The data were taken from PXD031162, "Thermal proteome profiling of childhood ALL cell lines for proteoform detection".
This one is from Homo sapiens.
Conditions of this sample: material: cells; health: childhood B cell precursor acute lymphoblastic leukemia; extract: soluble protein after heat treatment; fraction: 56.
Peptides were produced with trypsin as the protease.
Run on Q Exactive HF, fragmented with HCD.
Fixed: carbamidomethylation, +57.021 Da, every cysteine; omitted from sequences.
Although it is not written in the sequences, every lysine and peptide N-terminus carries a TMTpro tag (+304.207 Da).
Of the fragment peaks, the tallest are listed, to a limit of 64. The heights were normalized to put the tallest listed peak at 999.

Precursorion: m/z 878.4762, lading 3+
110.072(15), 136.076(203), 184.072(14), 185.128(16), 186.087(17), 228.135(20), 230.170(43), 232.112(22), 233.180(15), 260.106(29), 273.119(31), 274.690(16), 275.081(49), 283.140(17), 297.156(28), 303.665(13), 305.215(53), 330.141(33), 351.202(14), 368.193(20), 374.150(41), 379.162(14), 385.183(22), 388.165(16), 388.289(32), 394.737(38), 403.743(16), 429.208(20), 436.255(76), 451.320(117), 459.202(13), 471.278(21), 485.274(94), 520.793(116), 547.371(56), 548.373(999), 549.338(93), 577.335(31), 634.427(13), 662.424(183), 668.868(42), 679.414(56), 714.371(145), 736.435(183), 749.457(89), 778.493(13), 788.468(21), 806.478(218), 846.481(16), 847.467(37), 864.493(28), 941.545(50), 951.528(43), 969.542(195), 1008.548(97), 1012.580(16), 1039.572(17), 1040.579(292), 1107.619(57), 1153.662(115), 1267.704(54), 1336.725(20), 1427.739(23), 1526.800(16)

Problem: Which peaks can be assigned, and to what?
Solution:
y1 +K	451.320
y2 +P	548.373
y2++	274.690
y3 +M	679.414
y4 +G	736.435
y5 +Q	864.493
y6 +S	951.528
y7 +G	1008.548
y8 +V	1107.619
b1 +M	436.255
b2 +L	549.338
b3 +I	662.424
b4 +S	749.457
b5 +G	806.478
b6 +Y	969.542
b7 +A	1040.579
b8 +L	1153.662
b9 +N	1267.704
b10 +C	1427.739
b11 +V	1526.800
y5-NH3	847.467
b5-H2O	788.468
a3	634.427
a6	941.545
a7	1012.580
internal AL	185.128
internal QG	186.087
internal LN	228.135
internal CV-CO	232.112
internal CV	260.106
internal GSQ	273.119
internal NC	275.081
internal GSQG	330.141
internal NCV	374.150
internal SGYA	379.162
internal LNC	388.165
internal ALNC	459.202
imm. Y	136.076
whole tag	305.215

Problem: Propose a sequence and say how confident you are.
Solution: MLISGYALNCVVGSQGMPK
Match probability: 0.99

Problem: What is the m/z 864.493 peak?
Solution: The ion observed at m/z 864.493 is y5. It represents the last 5 residues (QGMPK), charge 1+.

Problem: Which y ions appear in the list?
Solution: y1, y2, y3, y4, y5, y6, y7 and y8.

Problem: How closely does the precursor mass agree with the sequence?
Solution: m/z (calc) = 878.4751; error = +1.2 ppm.

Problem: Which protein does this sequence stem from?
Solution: T-complex protein 1 subunit alpha (TCP1, P17987), residues 209 to 227.